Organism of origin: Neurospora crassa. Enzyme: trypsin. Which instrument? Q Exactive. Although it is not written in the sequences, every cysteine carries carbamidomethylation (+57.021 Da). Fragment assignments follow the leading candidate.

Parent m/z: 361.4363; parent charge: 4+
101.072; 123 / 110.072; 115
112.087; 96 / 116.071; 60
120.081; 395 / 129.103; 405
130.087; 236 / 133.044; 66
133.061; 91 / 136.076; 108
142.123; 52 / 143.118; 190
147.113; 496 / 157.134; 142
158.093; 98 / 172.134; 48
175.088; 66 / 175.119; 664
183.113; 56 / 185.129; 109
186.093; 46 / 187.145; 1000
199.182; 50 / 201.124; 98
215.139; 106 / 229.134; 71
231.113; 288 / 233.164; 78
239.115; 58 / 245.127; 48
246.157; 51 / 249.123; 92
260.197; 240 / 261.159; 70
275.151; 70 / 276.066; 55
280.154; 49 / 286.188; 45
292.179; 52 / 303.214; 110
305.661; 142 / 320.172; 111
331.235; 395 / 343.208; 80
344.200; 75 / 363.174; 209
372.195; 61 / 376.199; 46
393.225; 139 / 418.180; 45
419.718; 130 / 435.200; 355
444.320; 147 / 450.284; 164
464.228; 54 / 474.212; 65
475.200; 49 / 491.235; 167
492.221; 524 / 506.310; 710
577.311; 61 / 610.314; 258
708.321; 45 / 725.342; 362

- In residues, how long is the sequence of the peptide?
  11 residues in total.

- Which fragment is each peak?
  y1 +R	175.119
y2 +K	303.214
y3 +F	450.284
y4 +C	610.314
y4^2	305.661
y5 +D	725.342
y5^2	363.174
y6^2 +I	419.718
b2 +RY	320.172
b3 +N(+0.98)	435.200
b4 +G	492.221
y1-17	158.093
y2-17	286.188
y5-17	708.321
b4-18	474.212
a2	292.179
a4	464.228
imm(R-17)	112.087
imm(F)	120.081
imm(C(cam))	133.044
imm(Y)	136.076

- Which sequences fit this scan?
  {"RYN(+0.98)GIIDCFKR": "99%"}

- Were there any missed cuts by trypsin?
  2; cleavage was missed after R1 and K10.

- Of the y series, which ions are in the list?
  y1, y2, y3, y4, y5 and y6.

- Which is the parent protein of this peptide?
  ADP,ATP carrier protein (aac, P02723), residues 56 to 66.